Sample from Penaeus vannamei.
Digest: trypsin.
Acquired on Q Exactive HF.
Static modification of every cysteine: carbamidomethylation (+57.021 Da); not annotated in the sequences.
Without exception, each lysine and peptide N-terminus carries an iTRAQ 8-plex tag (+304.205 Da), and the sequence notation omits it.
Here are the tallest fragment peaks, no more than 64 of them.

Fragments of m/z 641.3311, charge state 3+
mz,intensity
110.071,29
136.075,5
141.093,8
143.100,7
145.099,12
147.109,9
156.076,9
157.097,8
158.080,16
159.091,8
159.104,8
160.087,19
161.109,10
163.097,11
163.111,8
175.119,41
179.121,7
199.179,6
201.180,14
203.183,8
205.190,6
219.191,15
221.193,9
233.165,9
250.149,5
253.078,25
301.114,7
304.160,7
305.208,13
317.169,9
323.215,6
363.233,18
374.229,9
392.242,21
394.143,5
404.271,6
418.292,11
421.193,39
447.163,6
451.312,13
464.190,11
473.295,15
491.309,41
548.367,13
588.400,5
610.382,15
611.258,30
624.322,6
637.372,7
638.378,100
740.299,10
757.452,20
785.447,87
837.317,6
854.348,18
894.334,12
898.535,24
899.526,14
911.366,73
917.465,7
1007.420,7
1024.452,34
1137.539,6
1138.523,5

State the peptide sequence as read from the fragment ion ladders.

The precursor at m/z 641.3311, charge 3+, has a neutral mass of 1920.971 Da.

Take water plus a proton (19.018) as the start and read the y series from the C-terminus:
y1 175.119: +156.101 = R
y2 304.160: +129.041 = E
y3 464.190: +160.030 = C(+57.02)
y4 611.258: +147.068 = F
y5 740.299: +129.041 = E
y6 854.348: +114.049 = N
y7 911.366: +57.018 = G
y8 1024.452: +113.086 = L/I
y9 1137.539: +113.087 = L/I
What is left from the last y ion to MH+: 784.44 = an open gap

b series read N-terminus first; origin at a proton (1.007):
b1 392.242: +391.235 = S with the terminal +304.21
b2 491.309: +99.067 = V
b3 638.378: +147.069 = F
b4 785.447: +147.069 = F
b5 898.535: +113.088 = L/I

The spectrum matches SVFFIIGNEFCER, whose calculated mass is 1920.971 Da. The masses do not tell L from I, so that choice is not read from the ladders.

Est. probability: 0.99
Fragment assignments:
175.119  y1+
301.114  internal GNE
304.160  y2+
392.242  b1+
447.163  y3-NH3+
464.190  y3+
473.295  b2-H2O+
491.309  b2+
610.382  a3+
611.258  y4+
638.378  b3+
740.299  y5+
757.452  a4+
785.447  b4+
837.317  y6-NH3+
854.348  y6+
894.334  y7-NH3+
898.535  b5+
911.366  y7+
1007.420  y8-NH3+
1024.452  y8+
1137.539  y9+